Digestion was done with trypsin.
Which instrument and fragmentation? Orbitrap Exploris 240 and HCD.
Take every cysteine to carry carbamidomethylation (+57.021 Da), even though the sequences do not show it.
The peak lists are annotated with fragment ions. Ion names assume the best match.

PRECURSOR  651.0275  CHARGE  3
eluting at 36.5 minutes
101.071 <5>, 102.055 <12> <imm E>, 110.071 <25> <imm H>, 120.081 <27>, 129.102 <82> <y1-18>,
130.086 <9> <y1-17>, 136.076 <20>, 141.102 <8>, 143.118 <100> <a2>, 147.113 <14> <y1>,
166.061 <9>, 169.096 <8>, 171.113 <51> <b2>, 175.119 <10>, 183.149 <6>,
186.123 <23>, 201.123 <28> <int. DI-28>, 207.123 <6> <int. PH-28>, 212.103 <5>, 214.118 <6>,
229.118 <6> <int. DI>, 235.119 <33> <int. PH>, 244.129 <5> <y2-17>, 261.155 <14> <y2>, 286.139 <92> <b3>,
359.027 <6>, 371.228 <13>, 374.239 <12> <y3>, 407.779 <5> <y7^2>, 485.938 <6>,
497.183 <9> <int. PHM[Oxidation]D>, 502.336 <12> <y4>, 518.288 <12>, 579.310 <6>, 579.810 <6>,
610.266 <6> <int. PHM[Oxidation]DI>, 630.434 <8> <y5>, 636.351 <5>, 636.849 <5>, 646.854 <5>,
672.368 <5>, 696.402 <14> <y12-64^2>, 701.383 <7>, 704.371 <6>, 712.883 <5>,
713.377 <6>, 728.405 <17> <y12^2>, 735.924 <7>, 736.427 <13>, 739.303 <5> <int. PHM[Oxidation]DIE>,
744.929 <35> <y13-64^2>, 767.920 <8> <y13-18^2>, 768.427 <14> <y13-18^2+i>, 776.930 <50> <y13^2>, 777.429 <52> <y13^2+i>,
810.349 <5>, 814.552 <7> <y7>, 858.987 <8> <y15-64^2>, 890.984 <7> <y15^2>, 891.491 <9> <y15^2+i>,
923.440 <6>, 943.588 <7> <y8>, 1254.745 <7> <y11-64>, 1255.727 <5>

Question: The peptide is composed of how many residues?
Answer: Number of residues: 17.

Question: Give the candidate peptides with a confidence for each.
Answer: AVDIPHM[Oxidation]DIEALKKLNK
ID confidence: 99%